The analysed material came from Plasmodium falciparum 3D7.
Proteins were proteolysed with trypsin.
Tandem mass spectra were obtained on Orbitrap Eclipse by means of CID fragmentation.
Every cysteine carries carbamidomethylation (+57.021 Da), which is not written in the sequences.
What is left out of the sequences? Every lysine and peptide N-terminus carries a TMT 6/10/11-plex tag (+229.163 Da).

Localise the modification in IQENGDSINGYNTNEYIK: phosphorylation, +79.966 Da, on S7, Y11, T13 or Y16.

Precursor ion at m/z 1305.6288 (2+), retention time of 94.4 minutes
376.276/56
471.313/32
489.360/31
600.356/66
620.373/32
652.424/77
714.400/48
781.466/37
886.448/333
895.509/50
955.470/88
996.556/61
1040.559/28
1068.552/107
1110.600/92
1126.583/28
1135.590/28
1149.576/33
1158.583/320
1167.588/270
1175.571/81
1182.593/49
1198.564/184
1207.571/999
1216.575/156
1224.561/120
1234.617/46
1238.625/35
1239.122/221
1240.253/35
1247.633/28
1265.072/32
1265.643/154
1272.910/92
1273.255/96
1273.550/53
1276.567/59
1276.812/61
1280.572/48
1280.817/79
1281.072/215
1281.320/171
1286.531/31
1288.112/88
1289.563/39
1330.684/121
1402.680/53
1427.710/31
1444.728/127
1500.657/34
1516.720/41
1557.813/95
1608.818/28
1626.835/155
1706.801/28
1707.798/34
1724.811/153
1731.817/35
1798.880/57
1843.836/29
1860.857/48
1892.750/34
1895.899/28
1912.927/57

Site: S7. Peptide: IQENGDS(ph)INGYNTNEYIK. There is a fit between y(9) at 1330.684, y(10) at 1444.728 and y(11) at 1557.813 and S7, and none between y(9) at 1330.684, y(10) at 1444.728 and y(11) at 1557.813 and Y11. Supporting ion data: y(9) at 1330.684, y(10) at 1444.728 and y(11) at 1557.813. Fit: S7, not T13. The ions y(9) at 1330.684, y(10) at 1444.728 and y(11) at 1557.813 fit S7 and not Y16.

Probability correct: 99%
Ions assigned:
b(6): 886.45
y(12)-98: 1626.84
y(12): 1724.81
y(10): 1444.73
y(9): 1330.68
b(8)-98: 1068.55
y(11): 1557.81
y(7): 1110.60
b(7)-98: 955.47
y(3): 652.42
b(3): 600.36
y(6): 996.56
y(14)-98: 1798.88
y(15)-98: 1912.93
y(1): 376.28
b(11)-98: 1402.68
y(5): 895.51
b(9)-98: 1182.59
b(4): 714.40
b(15)-98: 1860.86
b(9): 1280.57
b(12)-98: 1516.72
y(4): 781.47
b(14)-98: 1731.82
y(12)-17: 1707.80
b(11): 1500.66
b(2): 471.31
y(2): 489.36
y(10)-17: 1427.71
y(12)-18: 1706.80